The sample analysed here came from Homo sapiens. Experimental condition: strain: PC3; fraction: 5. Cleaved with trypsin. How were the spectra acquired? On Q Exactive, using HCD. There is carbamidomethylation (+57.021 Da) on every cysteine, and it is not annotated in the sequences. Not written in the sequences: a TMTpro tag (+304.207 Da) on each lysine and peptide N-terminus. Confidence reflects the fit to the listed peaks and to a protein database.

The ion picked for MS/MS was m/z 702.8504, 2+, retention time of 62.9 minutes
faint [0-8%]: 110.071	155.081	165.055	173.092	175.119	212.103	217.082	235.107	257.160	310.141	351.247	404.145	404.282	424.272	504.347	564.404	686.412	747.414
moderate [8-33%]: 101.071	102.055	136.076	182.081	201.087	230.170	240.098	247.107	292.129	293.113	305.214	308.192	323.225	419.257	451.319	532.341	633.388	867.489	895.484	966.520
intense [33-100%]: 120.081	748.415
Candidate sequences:
* NLTDFAEQY - confident
Chemical formula: C57[13C]7H94N12[15N]2O21
Intensity explained: 75%
Cleavages seen: 8 of 8
Taxon: Homo sapiens
Specificity: one end was not made by the enzyme
What each peak is: 748.415 is b4, 120.081 is immonium F, 292.129 is y2-H2O, 419.257 is b1, 136.076 is immonium Y, 293.113 is y2-NH3, 532.341 is b2, 895.484 is b5, 182.081 is y1, 102.055 is immonium E, 101.071 is immonium Q, 201.087 is internal-AE, 633.388 is b3, 305.214 is intact tag, 966.520 is b6, 867.489 is a5, 173.092 is internal-AE-CO, 504.347 is a2, 310.141 is y2, 217.082 is internal-TD